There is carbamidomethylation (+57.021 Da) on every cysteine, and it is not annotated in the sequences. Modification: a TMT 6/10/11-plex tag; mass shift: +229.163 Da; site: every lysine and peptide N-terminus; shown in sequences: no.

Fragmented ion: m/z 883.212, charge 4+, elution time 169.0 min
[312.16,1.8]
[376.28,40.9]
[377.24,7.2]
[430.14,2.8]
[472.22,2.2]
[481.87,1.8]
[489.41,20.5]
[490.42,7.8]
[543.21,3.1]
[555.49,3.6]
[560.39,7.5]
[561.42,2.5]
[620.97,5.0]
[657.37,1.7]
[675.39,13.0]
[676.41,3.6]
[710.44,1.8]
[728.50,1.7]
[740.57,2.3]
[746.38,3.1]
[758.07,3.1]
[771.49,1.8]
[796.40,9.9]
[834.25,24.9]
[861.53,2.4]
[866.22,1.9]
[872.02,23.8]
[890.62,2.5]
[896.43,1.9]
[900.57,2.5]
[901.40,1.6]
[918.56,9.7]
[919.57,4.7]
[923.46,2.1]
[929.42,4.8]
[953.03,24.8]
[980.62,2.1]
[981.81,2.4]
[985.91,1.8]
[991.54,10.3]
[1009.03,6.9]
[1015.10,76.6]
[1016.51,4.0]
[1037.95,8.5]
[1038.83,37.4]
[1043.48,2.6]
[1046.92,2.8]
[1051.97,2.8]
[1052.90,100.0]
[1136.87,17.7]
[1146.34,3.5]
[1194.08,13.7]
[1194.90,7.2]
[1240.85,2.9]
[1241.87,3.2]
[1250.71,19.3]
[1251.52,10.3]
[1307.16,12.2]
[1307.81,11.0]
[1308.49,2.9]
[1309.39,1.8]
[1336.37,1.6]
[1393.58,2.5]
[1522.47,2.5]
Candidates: {"AMAEFNSFLPAAWSHANPVDILGDADAIK": 0.90}
Calculated mass: 3528.8117 Da | Explained intensity: 43% | Bond coverage: 9 of 28 | Measured neutral mass: 3528.819 Da
Fragment matches: {"y18-H2O²⁺ or y18-NH3²⁺": 1052.90, "y1": 376.28, "y2": 489.41, "y20-H2O²⁺": 1136.87, "y4": 675.39, "b22²⁺": 1307.16, "y7": 918.56, "b17²⁺": 1037.95, "y2 13C": 490.42, "y3": 560.39, "y1 13C": 377.24, "y7 13C": 919.57, "y4 13C": 676.41, "y5": 746.38, "y3 13C": 561.42, "y7-H2O": 900.57, "y6": 861.53, "b7": 980.62, "y7-H2O 13C": 901.40}

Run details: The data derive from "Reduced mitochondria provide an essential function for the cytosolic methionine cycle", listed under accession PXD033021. Sample species: Paratrimastix pyriformis. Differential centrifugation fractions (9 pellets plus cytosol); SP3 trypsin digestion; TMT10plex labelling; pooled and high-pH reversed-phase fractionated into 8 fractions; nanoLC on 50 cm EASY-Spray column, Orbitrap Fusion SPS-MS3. The sample: material: cells; tmt channels: differential centrifugation subcellular fractions (LOPIT). Digest: trypsin. Fragmentation by CID; spectra measured on Orbitrap Fusion. Fragment tolerance: 0.5 m/z.